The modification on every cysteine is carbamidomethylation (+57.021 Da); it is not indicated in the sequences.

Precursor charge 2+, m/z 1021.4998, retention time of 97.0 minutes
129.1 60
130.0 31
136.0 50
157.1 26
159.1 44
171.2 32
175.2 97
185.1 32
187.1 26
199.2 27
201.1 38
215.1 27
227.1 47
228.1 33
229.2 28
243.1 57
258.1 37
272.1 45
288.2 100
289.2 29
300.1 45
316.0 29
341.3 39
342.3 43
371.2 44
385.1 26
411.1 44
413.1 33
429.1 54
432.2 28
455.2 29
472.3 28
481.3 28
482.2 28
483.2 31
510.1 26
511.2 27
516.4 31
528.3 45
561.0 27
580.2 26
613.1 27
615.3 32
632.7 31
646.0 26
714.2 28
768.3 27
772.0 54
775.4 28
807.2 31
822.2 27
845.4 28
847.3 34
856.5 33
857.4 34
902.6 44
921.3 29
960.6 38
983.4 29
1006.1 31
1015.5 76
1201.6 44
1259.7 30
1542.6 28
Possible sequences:
1. ADLEAPEDADLGTEVLDLR (prob. 99%)
Mods: none | Share of listed intensity explained: 36% | Backbone bonds with an ion: 12 of 18 | Organism: Mycolicibacterium smegmatis | Residues the ladder does not order: A1-D2, P6-D8, A9-D10, T13-E14, L16-D17
Peak labels: 157.1 -> y1-H2O; 159.1 -> a2; 175.2 -> y1; 187.1 -> b2; 272.1 -> a3; 288.2 -> y2; 300.1 -> b3; 385.1 -> y3-H2O; 429.1 -> b4; 472.3 -> a5; 516.4 -> y4; 580.2 -> b6-NH3; 615.3 -> y5; 772.0 -> y14++; 845.4 -> y7; 902.6 -> y8; 1015.5 -> y9; 1201.6 -> y11; 1542.6 -> y14

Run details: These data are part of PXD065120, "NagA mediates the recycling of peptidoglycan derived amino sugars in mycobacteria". The origin of the sample is Mycolicibacterium smegmatis. Recorded for this sample: material: whole cells; medium: Middlebrook 7H9; time: mid-exponential phase (OD600 0.8); genotype: nagA deletion mutant. The enzyme used for digestion was trypsin. Which instrument? Orbitrap Fusion. Fragment m/z values are accurate only to about 0.5.